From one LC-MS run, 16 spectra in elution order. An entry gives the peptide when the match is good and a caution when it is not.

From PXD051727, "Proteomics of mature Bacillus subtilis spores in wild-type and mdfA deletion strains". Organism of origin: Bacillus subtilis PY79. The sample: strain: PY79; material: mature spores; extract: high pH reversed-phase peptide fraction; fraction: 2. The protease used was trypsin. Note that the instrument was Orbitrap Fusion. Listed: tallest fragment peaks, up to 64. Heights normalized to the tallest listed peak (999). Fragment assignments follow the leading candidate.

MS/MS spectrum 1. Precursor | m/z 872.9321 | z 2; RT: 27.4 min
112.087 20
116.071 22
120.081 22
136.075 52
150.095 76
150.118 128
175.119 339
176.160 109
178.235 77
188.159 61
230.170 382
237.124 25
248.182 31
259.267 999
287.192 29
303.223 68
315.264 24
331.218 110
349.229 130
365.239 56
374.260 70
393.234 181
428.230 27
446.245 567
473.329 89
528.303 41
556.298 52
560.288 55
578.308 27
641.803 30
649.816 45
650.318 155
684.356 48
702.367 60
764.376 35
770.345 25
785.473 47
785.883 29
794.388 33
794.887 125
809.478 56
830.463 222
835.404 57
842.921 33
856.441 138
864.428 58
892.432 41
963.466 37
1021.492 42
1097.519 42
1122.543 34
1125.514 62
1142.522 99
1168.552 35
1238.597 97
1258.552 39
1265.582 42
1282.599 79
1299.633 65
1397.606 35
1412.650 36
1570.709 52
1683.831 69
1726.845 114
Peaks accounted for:
- imm(R-NH3), 112.087
- imm(F), 120.081
- imm(Y), 136.075
- y1, 175.119
- cleaved tag, 230.170
- a1, 303.223
- b1, 331.218
- b2-H2O, 428.230
- b2, 446.245
- b3, 560.288
- y4-NH3, 578.308
- y11-NH3²⁺, 641.803
- y11²⁺, 650.318
- b5, 764.376
- b12²⁺, 785.883
- y7-NH3, 835.404
- precursor-NH3²⁺, 864.428
- y8-H2O, 963.466
- b8, 1021.492
- y10-NH3, 1168.552
- y11-NH3, 1282.599
- y11, 1299.633
- b11-NH3, 1397.606
- b12, 1570.709
Top candidate: (tmt)-TN(deam)NFGQ(deam)AGETYRR
Confidence: likely, 80%
Not ruled out: (tmt)-TN(deam)NFGQAGETYRR via the M+1 peak - long shot, 15%
Either deamidation, or the instrument picked a heavier isotope.

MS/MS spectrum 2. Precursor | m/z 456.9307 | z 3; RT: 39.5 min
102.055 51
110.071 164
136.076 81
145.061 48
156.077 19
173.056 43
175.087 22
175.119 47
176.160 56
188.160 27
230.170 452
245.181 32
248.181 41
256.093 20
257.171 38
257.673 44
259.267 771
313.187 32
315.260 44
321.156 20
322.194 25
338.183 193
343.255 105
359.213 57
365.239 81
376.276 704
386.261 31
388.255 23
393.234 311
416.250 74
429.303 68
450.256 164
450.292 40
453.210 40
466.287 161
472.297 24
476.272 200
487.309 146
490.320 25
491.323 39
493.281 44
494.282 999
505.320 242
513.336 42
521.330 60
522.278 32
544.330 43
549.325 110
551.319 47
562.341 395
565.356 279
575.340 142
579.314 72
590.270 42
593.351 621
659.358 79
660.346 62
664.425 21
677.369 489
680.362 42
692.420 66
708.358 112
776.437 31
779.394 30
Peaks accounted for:
- imm(E), 102.055
- imm(Y), 136.076
- internal N(deam)G-CO, 145.061
- internal N(deam)G, 173.056
- cleaved tag, 230.170
- a1, 365.239
- y1, 376.276
- b1, 393.234
- a2, 466.287
- b2-H2O, 476.272
- y2-H2O, 487.309
- b2, 494.282
- y2, 505.320
- y3-H2O, 544.330
- y3, 562.341
- a3, 565.356
- b3-H2O, 575.340
- b3, 593.351
- y4-H2O, 659.358
- y4-NH3, 660.346
- a4, 664.425
- y4, 677.369
- b4, 692.420
- y5, 776.437
Top candidate: (tmt)-YTVVN(deam)GEK(tmt)
Confidence: near certain, 99%
Not ruled out: none in contention

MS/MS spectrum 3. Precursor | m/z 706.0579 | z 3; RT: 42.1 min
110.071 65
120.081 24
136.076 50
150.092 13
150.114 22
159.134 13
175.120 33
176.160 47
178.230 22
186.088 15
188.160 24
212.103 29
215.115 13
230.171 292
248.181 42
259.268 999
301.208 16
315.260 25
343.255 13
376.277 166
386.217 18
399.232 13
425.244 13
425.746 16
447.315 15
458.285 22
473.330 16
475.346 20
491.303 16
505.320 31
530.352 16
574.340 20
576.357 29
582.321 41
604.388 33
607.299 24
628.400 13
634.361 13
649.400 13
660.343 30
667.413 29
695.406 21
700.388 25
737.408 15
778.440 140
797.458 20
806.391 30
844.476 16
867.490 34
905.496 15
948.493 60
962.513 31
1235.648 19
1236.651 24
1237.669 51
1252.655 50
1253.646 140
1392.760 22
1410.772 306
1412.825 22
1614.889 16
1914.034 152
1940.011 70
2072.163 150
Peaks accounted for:
- imm(H), 110.071
- cleaved tag, 230.171
- y1, 376.277
- b7-H2O²⁺, 425.244
- b7-H2O²⁺ M+1, 425.746
- y2, 505.320
- y3, 576.357
- b4, 582.321
- a5, 667.413
- b5, 695.406
- b6-H2O, 778.440
- b7, 867.490
- y7, 948.493
Top candidate: (tmt)-HGGTITAVTVGGEEAEK(tmt) via the M+2 peak
Confidence: very likely, 90%
Not ruled out: none in contention

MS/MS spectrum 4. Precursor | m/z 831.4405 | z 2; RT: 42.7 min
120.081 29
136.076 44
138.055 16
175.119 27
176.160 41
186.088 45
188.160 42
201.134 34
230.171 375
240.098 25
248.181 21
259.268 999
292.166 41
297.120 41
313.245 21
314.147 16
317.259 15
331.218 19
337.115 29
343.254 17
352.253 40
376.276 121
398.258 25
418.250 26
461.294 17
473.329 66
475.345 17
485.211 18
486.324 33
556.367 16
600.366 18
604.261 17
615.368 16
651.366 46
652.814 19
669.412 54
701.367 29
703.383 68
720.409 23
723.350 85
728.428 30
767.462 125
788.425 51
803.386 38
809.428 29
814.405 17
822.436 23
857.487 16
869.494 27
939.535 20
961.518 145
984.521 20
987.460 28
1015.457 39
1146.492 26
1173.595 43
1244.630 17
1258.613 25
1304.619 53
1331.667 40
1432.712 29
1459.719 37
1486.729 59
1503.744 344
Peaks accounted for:
- imm(Y), 136.076
- cleaved tag, 230.171
- b1, 331.218
- y1, 376.276
- b2, 418.250
- a3, 461.294
- b5, 701.367
- precursor-H2O²⁺, 822.436
- y6, 961.518
- a7, 987.460
- b7, 1015.457
- y8, 1173.595
- y9, 1244.630
- y10, 1331.667
Top candidate: (tmt)-TSAPDYEGTIK(tmt) + a sodium ion in place of a proton (+21.982 Da) (site open)
Confidence: toss-up, 40%
Not ruled out: none in contention

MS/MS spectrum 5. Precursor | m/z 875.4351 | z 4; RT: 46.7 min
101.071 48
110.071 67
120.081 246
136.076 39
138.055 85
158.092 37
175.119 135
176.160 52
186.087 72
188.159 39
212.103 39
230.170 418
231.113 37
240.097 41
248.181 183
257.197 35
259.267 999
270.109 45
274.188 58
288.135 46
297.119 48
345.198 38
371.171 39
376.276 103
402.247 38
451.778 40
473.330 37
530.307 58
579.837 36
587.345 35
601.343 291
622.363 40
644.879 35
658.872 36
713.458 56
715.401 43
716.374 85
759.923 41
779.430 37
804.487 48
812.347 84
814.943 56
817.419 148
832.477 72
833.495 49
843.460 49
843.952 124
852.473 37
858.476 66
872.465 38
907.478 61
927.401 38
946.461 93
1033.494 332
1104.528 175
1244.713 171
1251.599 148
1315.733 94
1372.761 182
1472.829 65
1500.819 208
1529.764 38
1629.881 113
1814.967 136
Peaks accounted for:
- imm(Q), 101.071
- imm(F), 120.081
- y1-NH3, 158.092
- y1, 175.119
- internal GQ, 186.087
- cleaved tag, 230.170
- y2, 274.188
- internal GQQG, 371.171
- y3, 402.247
- y4, 530.307
- y5, 601.343
- y6, 716.374
- b11²⁺, 814.943
- y7, 817.419
- b12²⁺, 843.460
- b13²⁺, 907.478
- y8, 946.461
- y9, 1033.494
- y10, 1104.528
- b7, 1244.713
- y11, 1251.599
- b8, 1315.733
- b9, 1372.761
- a10, 1472.829
- b10, 1500.819
Top candidate: (tmt)-K(tmt)QN(deam)QQSAAGQQGQFGTEFASETDAQQVR
Confidence: toss-up, 60%
Not ruled out: (tmt)-K(tmt)QNQQ(deam)SAAGQQGQFGTEFASETDAQQVR - long shot, 15%; (tmt)-K(tmt)Q(deam)NQQSAAGQQGQFGTEFASETDAQQVR - long shot, 15%; (tmt)-K(tmt)QNQ(deam)QSAAGQQGQFGTEFASETDAQQVR - long shot, 10%
Too few site-determining ions to place the modification firmly.

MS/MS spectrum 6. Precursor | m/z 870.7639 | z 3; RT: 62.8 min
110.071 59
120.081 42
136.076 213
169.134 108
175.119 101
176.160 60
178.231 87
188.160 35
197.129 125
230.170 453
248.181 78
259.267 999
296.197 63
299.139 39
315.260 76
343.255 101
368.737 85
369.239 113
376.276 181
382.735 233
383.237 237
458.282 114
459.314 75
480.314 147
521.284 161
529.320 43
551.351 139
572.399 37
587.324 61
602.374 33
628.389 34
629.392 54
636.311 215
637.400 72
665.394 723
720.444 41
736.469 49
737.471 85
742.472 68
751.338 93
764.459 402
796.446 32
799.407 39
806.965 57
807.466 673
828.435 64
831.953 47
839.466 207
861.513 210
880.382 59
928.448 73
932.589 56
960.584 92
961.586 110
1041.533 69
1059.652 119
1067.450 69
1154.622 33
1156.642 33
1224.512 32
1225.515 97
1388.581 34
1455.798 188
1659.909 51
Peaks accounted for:
- imm(H), 110.071
- imm(F), 120.081
- imm(Y), 136.076
- y1, 175.119
- cleaved tag, 230.170
- internal VPV, 296.197
- a1, 315.260
- b1, 343.255
- b5²⁺, 382.735
- b5²⁺ M+1, 383.237
- b2, 480.314
- y4, 521.284
- b3, 551.351
- y5, 636.311
- a4, 637.400
- b4, 665.394
- a5, 736.469
- a5 M+1, 737.471
- y6, 751.338
- b5, 764.459
- b6, 861.513
- y7, 880.382
- a7, 932.589
- b7, 960.584
- b7 M+1, 961.586
- b8, 1059.652
- y11, 1224.512
- y11 M+1, 1225.515
Top candidate: (tmt)-IHANVPVVYYGTGEEN(deam)DFQAR via the M+1 peak
Confidence: very likely, 90%
Not ruled out: none in contention

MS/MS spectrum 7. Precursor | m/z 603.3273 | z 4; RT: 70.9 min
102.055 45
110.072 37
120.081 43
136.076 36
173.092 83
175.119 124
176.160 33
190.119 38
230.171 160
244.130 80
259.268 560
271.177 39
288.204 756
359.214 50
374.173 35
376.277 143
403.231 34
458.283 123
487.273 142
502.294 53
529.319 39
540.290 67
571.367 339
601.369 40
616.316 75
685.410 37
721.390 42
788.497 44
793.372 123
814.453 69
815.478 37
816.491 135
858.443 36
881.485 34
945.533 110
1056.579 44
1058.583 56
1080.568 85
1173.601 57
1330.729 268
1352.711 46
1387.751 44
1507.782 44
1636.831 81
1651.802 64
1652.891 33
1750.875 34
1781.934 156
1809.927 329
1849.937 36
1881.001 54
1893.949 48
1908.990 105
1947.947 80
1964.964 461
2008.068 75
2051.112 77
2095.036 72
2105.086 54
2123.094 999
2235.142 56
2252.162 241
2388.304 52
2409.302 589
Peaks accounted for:
- imm(E), 102.055
- y1, 175.119
- cleaved tag, 230.171
- y2-NH3, 271.177
- y2, 288.204
- y3, 403.231
- b3, 487.273
- y4, 502.294
- y5, 601.369
- b4, 616.316
- b6, 858.443
- y10, 1058.583
- b8, 1352.711
- a13, 1781.934
- b13, 1809.927
- a14, 1881.001
- b14, 1908.990
- b15, 2008.068
- b16-H2O, 2105.086
- b16, 2123.094
Top candidate: (tmt)-AADELEK(tmt)DGISAEVVDLR plus a sodium ion in place of a proton (+21.982 Da), site not determined
Confidence: very likely, 90%
Not ruled out: none in contention

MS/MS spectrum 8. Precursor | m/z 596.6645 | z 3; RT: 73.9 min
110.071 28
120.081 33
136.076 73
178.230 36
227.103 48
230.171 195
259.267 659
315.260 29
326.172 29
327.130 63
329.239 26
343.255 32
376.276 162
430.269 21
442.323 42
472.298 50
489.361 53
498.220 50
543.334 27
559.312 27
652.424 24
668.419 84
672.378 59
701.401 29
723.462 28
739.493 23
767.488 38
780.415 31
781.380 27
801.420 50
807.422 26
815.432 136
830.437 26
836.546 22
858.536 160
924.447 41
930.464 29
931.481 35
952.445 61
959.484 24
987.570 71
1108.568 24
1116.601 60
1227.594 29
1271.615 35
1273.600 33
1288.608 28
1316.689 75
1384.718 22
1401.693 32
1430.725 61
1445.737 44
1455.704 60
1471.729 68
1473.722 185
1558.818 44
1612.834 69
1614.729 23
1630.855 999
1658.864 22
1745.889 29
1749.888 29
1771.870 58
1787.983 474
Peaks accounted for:
- imm(Y), 136.076
- cleaved tag, 230.171
- a1, 315.260
- b1, 343.255
- y1, 376.276
- b2, 472.298
- y2, 489.361
- b3, 543.334
- y3, 652.424
- b4, 672.378
- y4, 723.462
- b5, 801.420
- y5, 836.546
- a6, 924.447
- b6, 952.445
- y6, 987.570
- y9, 1316.689
- y10, 1445.737
- precursor, 1787.983
Top candidate: (tmt)-LEAEEEIAYIK(tmt) + a sodium ion in place of a proton (+21.982 Da) (site open)
Confidence: toss-up, 45%
Not ruled out: (tmt)-IEAEEEIAYIK(tmt) with a sodium ion in place of a proton (+21.982 Da); the site is not settled - toss-up, 45%
The sequence fits with Ile and with Leu.

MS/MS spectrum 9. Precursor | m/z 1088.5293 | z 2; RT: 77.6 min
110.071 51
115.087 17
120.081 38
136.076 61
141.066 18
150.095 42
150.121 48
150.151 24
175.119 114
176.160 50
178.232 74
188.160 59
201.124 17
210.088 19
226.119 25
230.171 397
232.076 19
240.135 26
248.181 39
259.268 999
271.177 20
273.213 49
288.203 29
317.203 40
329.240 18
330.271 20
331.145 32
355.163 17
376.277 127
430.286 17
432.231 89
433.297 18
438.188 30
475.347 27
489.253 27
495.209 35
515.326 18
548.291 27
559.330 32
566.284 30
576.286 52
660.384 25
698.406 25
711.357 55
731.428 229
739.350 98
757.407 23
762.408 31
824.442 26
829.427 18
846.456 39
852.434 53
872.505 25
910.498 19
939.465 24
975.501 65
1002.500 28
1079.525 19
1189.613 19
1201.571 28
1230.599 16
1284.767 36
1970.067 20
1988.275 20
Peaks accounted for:
- imm(F), 120.081
- imm(Y), 136.076
- y1, 175.119
- cleaved tag, 230.171
- y2-NH3, 271.177
- y2, 288.203
- b1, 317.203
- internal AC(cam)V, 331.145
- b2, 432.231
- b3, 489.253
- a4, 548.291
- b4, 576.286
- y5, 660.384
- a5, 711.357
- y6, 731.428
- b5, 739.350
- a6, 824.442
- y7-NH3, 829.427
- y7, 846.456
- b6, 852.434
- b7, 939.465
- y8, 975.501
- precursor-H2O²⁺, 1079.525
- b9, 1201.571
Top candidate: (tmt)-SDGSYISFDEN(deam)AC(cam)VIIR
Confidence: very likely, 90%
Not ruled out: none in contention

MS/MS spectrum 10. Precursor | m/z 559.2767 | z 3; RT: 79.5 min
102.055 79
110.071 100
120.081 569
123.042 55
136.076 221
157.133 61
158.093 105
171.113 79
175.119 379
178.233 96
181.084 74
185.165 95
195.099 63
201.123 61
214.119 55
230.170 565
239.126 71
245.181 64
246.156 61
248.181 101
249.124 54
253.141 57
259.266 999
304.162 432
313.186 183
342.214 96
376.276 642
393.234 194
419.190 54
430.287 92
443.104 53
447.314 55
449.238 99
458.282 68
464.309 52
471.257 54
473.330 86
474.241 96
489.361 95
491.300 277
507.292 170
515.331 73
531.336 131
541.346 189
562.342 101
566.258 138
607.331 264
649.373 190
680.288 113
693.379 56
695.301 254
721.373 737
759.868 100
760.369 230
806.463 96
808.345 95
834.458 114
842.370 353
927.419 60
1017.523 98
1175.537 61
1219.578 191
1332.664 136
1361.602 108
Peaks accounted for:
- imm(E), 102.055
- imm(F), 120.081
- imm(Y), 136.076
- y1-NH3, 158.093
- y1, 175.119
- cleaved tag, 230.170
- y2, 304.162
- b1, 393.234
- y3, 419.190
- a2, 464.309
- y4, 566.258
- b3, 607.331
- a4, 693.379
- y5, 695.301
- b4, 721.373
- a5, 806.463
- b5, 834.458
- y6, 842.370
Top candidate: (tmt)-YVN(deam)NIFEFDER
Confidence: very likely, 95%
Not ruled out: none in contention

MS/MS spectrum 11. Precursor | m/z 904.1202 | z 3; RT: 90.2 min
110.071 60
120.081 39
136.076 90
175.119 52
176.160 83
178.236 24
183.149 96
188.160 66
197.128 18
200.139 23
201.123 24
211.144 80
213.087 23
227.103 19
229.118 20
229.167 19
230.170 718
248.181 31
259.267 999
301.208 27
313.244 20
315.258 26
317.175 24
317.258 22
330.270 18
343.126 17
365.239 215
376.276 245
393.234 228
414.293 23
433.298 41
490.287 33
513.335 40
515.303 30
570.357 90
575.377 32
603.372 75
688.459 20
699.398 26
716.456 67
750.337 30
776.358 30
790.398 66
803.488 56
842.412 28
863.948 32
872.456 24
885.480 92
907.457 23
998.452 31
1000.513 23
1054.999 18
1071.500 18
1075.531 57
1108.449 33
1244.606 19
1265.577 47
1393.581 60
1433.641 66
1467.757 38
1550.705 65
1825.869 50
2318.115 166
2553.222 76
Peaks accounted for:
- imm(H), 110.071
- imm(Y), 136.076
- cleaved tag, 230.170
- a1, 365.239
- y1, 376.276
- b1, 393.234
- b2, 490.287
- y2, 513.335
- y3, 570.357
- a3, 575.377
- b3, 603.372
- a4, 688.459
- y4, 699.398
- b4, 716.456
- b5, 803.488
- y5, 885.480
- y6, 1000.513
- y8, 1265.577
- y11, 1550.705
- b14, 1825.869
- y18, 2318.115
Top candidate: (tmt)-YPIISIEDGLDENDWEGHK(tmt) + a sodium ion in place of a proton (+21.982 Da) (site open)
Confidence: very likely, 90%
Not ruled out: none in contention

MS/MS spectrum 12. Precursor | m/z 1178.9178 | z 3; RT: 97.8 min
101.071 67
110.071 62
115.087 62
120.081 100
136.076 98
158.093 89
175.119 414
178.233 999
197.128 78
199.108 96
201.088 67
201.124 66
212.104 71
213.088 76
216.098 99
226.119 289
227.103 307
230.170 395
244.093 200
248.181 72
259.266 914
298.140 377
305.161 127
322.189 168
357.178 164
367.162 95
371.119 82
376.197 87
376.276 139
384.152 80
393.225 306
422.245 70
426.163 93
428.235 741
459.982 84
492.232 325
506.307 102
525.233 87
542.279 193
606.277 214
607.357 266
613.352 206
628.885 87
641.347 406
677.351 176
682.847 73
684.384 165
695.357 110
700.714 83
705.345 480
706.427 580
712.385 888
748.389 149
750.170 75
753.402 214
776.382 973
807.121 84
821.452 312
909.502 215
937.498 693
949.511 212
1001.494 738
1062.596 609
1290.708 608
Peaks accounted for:
- imm(Q), 101.071
- imm(F), 120.081
- y1-NH3, 158.093
- y1, 175.119
- internal PE-CO, 199.108
- internal EA, 201.088
- internal VT, 201.124
- internal SQ, 216.098
- internal PQ, 226.119
- internal PE, 227.103
- cleaved tag, 230.170
- internal DQ, 244.093
- internal PEA, 298.140
- y2-NH3, 305.161
- y2, 322.189
- internal DQI, 357.178
- y3-NH3, 376.197
- y3, 393.225
- b2-CH4SO, 428.235
- b2, 492.232
- y4, 506.307
- b3-CH4SO, 542.279
- b3, 606.277
- y5, 607.357
- b4-CH4SO, 641.347
- a4, 677.351
- b4, 705.345
- y6, 706.427
- b5-CH4SO, 712.385
- a5, 748.389
- b5, 776.382
- y7, 821.452
- b7-CH4SO, 937.498
- y8, 949.511
- b7, 1001.494
- y9, 1062.596
- y11, 1290.708
Top candidate: (tmt)-M(ox)N(deam)NVAPQPEASQTESGDQILDLQDVTLAFR via the M+1 peak
Confidence: very likely, 90%
Not ruled out: none in contention

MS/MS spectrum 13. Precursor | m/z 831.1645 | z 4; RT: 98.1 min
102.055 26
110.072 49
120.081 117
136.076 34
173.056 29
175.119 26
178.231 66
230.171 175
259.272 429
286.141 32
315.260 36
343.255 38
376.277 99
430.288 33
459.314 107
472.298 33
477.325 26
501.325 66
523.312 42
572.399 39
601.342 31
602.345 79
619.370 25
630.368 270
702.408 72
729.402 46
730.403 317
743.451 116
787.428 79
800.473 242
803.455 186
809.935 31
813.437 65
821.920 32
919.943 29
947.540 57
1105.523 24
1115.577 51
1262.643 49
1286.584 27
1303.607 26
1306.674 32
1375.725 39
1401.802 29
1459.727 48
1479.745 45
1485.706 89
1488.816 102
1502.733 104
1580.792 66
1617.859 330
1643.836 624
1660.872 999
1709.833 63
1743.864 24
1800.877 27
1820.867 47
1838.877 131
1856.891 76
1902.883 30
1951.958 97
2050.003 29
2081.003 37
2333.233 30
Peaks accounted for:
- imm(E), 102.055
- imm(H), 110.072
- imm(F), 120.081
- cleaved tag, 230.171
- y1, 376.277
- b2, 430.288
- y2-CH4SO, 459.314
- b3, 501.325
- y2, 523.312
- y3-CH4SO, 572.399
- y3-NH3, 619.370
- b4, 630.368
- b5, 743.451
- b6, 800.473
- b7, 947.540
- b10, 1306.674
- b14, 1800.877
- y14-CH4SO, 1838.877
- y14, 1902.883
- y15-CH4SO, 1951.958
- y16-CH4SO, 2081.003
Top candidate: (tmt)-SLAEIGFTEEIEETGHTFEENAIM(ox)K(tmt) with a sodium ion in place of a proton (+21.982 Da) (unlocalised)
Confidence: toss-up, 40%
Not ruled out: none in contention

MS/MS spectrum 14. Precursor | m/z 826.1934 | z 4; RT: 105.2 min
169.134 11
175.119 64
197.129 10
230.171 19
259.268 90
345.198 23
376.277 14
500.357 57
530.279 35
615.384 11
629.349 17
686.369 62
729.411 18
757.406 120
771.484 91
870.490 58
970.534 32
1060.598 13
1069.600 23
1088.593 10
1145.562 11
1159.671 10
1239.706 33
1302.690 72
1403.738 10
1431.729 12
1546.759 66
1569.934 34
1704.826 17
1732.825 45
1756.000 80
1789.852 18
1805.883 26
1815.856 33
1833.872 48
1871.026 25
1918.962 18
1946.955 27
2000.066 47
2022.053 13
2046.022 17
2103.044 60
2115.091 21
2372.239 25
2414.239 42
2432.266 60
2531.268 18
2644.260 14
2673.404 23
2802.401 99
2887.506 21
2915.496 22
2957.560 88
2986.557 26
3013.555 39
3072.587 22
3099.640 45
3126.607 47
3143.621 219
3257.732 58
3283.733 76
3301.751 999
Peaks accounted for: no ion series assigned
Top candidate: unidentified

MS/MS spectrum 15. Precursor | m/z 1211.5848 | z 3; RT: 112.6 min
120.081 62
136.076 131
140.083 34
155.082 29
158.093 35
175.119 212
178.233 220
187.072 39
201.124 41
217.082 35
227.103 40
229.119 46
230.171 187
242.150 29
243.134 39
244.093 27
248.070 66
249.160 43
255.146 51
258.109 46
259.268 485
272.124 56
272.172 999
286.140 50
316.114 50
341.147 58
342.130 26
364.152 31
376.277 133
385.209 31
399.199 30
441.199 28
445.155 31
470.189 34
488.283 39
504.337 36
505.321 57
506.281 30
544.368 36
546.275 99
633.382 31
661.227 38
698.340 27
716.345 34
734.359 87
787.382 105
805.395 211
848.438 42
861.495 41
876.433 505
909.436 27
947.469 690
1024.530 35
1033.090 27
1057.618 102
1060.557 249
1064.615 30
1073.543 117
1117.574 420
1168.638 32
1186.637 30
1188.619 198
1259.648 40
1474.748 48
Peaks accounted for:
- imm(F), 120.081
- imm(Y), 136.076
- y1-NH3, 158.093
- y1, 175.119
- internal DA, 187.072
- internal ID-CO, 201.124
- internal DT, 217.082
- internal ID, 229.119
- cleaved tag, 230.171
- internal ALG, 242.150
- y2-NH3, 255.146
- y2, 272.172
- internal AVD, 286.140
- internal DAE, 316.114
- internal AEY, 364.152
- internal VEGV, 385.209
- b4, 546.275
- b6-H2O, 716.345
- b6, 734.359
- b7-H2O, 787.382
- b7, 805.395
- a8, 848.438
- b8, 876.433
- b9, 947.469
- b10, 1060.557
- b11, 1117.574
- b12, 1188.619
- b13, 1259.648
Top candidate: (tmt)-GGSDTSAAALGAAVDAEYIDIFTDVEGVM(ox)TADPR via the M+2 peak
Confidence: very likely, 85%
Not ruled out: none in contention

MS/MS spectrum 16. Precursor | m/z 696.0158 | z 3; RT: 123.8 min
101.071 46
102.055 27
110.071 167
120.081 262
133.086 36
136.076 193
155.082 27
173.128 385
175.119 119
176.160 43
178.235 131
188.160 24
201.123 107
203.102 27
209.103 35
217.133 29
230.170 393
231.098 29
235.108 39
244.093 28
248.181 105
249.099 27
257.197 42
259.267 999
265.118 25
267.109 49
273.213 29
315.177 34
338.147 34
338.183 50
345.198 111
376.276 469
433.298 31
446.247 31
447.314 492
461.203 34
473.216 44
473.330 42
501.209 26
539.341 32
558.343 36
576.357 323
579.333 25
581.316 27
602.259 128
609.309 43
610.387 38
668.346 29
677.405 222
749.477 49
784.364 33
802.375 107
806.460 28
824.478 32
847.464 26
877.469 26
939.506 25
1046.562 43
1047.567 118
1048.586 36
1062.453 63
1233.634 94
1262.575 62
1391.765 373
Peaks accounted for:
- imm(E), 102.055
- imm(H), 110.071
- imm(F), 120.081
- imm(Y), 136.076
- a2, 173.128
- b2, 201.123
- internal TE-CO, 203.102
- internal AH, 209.103
- cleaved tag, 230.170
- internal TE, 231.098
- internal YA, 235.108
- internal HE-H2O, 249.099
- internal TY, 265.118
- internal HE, 267.109
- internal AHE, 338.147
- y1, 376.276
- y2, 447.314
- internal PFTD, 461.203
- internal TYAH, 473.216
- internal YAHE, 501.209
- y3-H2O, 558.343
- y3, 576.357
- y4, 677.405
- b7-H2O, 784.364
- b7, 802.375
- y5-H2O, 806.460
- y5, 824.478
- y6, 939.506
- b11, 1262.575
Top candidate: TVTYAHEPFTDFTEAK(tmt)
Confidence: near certain, 99%
Not ruled out: none in contention